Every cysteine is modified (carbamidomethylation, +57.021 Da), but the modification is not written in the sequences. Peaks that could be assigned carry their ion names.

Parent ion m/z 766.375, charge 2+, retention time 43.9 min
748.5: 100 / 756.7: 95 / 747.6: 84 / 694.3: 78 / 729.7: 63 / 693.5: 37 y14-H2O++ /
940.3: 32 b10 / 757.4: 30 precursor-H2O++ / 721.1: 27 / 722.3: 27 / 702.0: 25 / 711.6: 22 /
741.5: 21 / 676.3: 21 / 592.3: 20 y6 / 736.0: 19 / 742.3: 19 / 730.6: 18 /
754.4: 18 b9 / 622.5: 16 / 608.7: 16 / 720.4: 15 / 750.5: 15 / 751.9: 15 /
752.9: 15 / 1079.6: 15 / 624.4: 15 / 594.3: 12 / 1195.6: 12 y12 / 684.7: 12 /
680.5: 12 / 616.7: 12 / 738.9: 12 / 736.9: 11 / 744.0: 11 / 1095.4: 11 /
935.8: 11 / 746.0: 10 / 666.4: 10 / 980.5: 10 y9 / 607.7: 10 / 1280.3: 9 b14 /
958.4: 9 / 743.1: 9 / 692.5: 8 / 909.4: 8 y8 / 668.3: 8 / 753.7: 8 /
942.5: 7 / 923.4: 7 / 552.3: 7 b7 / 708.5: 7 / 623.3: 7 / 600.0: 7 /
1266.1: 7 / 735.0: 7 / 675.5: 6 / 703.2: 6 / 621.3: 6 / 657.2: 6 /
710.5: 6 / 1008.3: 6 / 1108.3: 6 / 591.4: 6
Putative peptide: AGHASGAAMWPGADVK[Label:13C(6)]
Confidence in the match: 0.99
Also possible: n/a
Modified residues: a heavy SILAC label on K16
Formula: C60[13C]6H100N20O20S
Calculated monoisotopic mass: 1530.7345 Da
Share of listed intensity explained: 15%
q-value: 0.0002
Order not fixed by the main ion series: A1-A4, S5-A7, P11-D14, V15-K16

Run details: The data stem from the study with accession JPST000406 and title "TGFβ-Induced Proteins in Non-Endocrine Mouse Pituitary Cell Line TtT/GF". Material from Mus musculus was analysed. The sample: strain: TtT/GF; material: cultured cells; silac mix: vehicle (light) and TGFβ (heavy); fraction: fraction 15. Proteins were cut into peptides with trypsin. The peptides were measured on LTQ Orbitrap. Expect fragment mass errors of up to 0.5 m/z.